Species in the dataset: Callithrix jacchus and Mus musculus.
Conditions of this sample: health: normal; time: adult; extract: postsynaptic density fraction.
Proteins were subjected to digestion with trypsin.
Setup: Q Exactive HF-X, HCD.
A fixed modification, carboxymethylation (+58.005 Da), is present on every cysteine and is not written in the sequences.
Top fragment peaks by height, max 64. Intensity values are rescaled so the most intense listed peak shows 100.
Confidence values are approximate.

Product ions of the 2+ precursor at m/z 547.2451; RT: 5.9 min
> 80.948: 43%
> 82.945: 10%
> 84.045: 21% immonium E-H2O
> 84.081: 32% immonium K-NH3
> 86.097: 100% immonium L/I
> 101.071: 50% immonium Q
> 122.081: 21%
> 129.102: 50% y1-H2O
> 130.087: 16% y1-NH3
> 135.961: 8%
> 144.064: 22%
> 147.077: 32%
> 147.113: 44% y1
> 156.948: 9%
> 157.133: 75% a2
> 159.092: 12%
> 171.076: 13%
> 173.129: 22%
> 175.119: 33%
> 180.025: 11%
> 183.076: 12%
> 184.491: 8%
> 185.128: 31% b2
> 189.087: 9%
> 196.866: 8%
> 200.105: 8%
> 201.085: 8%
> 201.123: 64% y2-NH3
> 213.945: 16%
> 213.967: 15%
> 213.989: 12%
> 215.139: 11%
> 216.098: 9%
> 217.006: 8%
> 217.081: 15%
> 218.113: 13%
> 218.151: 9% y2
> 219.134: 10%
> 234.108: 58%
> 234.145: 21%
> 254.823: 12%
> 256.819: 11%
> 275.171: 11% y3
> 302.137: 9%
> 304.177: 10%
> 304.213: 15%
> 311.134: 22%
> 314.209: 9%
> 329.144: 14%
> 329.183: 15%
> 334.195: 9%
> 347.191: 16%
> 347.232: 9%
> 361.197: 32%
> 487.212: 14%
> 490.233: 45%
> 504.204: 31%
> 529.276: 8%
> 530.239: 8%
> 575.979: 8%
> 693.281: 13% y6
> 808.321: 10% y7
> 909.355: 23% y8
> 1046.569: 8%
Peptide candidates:
#1 ALTDCQEGAK [99%]
Modifications: only the fixed ones
Chemical formula: C43H72N12O19S
Theoretical neutral mass: 1092.4757 Da
Precursor mass error: -0.1 ppm
Bond coverage: 6 of 9
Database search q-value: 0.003
Observed mass: 1092.476 Da
Stretches of unproven order: A1-L2, C5-E7